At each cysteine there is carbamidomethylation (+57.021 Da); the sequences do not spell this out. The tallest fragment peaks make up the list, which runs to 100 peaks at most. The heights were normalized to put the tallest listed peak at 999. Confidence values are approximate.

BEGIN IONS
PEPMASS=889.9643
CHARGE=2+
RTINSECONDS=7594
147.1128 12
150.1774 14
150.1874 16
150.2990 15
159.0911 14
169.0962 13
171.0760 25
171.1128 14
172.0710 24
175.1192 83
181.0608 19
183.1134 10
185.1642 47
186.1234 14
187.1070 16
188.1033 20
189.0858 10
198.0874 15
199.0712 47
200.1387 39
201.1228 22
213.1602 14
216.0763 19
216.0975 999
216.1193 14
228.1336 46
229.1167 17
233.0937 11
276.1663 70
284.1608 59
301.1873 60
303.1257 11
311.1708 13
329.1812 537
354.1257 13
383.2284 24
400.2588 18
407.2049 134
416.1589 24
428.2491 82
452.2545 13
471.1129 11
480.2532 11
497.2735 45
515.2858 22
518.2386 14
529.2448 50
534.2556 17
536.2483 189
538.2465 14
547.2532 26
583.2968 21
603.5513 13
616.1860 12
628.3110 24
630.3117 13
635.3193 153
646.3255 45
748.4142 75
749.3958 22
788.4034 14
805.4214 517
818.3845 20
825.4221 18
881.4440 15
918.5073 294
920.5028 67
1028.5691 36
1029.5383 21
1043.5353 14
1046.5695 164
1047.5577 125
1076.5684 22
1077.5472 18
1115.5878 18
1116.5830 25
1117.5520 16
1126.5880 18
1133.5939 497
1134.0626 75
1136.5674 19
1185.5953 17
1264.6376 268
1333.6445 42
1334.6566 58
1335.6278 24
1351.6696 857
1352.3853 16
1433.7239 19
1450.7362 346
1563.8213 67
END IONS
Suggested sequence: TNIVSMSQLGLVEMTR - 0.99
Chemical formula: C74H131N21O25S2 | Theoretical neutral mass: 1777.9066 Da | Matched intensity: 82% | Cleavages seen: 13 of 15 | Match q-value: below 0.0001 | Measured neutral mass: 1777.914 Da | Order not shown by the fragments: T1-N2, G10-L11
Labelled peaks: 169.0962 [VS-H2O internal]; 171.1128 [LG internal]; 175.1192 [y1]; 185.1642 [IV-CO internal]; 187.1070 [VS internal]; 188.1033 [a2]; 198.0874 [b2-H2O]; 199.0712 [b2-NH3]; 200.1387 [NI-CO internal]; 201.1228 [VE-CO internal]; 213.1602 [IV internal]; 216.0975 [b2]; 228.1336 [NI internal]; 229.1167 [VE internal]; 233.0937 [MT internal]; 276.1663 [y2]; 301.1873 [a3]; 311.1708 [b3-H2O]; 329.1812 [b3]; 407.2049 [y3]; 428.2491 [b4]; 497.2735 [b5-H2O]; 515.2858 [b5]; 518.2386 [y4-H2O]; 536.2483 [y4]; 628.3110 [b6-H2O]; 635.3193 [y5]; 646.3255 [b6]; 788.4034 [y7-NH3]; 805.4214 [y7]; 881.4440 [precursor-NH3++]; 918.5073 [y8]; 1029.5383 [y9-NH3]; 1046.5695 [y9]; 1115.5878 [y10-H2O]; 1126.5880 [b11-H2O]; 1133.5939 [y10]; 1264.6376 [y11]; 1351.6696 [y12]; 1433.7239 [y13-NH3]; 1450.7362 [y13]; 1563.8213 [y14]

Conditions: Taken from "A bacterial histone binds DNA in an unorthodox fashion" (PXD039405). Conditions of this sample: organism: Bdellovibrio bacteriovorus; material: cells; extract: whole cell extract; method: Q Exactive, HCD, 120 min gradient. For digestion, trypsin was used. The technique used to fragment the peptides was HCD.